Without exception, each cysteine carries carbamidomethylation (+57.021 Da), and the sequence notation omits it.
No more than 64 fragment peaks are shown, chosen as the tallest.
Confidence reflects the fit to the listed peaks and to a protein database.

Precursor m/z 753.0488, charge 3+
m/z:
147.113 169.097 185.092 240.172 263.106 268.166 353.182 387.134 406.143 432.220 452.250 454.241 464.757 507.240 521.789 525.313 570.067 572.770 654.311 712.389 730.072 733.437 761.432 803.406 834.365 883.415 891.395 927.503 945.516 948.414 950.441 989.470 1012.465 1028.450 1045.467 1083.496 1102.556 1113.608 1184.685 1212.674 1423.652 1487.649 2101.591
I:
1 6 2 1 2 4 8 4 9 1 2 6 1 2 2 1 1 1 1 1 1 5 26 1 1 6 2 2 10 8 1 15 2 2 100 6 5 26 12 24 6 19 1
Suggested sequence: RPAEPPLPSPAVPGGGSGSNNGNK (prob. 90%)
PTMs: none
Formula: C95H153N31O33
Calculated monoisotopic mass: 2256.1247 Da
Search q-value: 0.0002
Precursor neutral mass: 2256.125 Da
Peak labels:
  147.113 y1
  169.097 internal PA
  185.092 internal PS
  268.166 internal PAV
  353.182 internal PSPA
  432.220 y4
  452.250 internal PSPAV
  454.241 b4
  521.789 b10++
  572.770 y13++
  712.389 b15++
  733.437 a7
  761.432 b7
  834.365 y9
  891.395 y10
  927.503 b9-H2O
  945.516 b9
  948.414 y11
  1045.467 y12
  1113.608 b11
  1184.685 a12
  1212.674 b12

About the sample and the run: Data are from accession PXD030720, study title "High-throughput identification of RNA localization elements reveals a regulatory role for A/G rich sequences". The biological material was derived from Mus musculus. Sample conditions: material: RNA pull-down eluate from differentiated neuronal cell lysate; extract: desthiobiotinylated RNA affinity purification. The protease used was trypsin. MS/MS acquired on Q Exactive HF. Where isotope peaks gave a fragment's charge, it was converted to its singly charged m/z.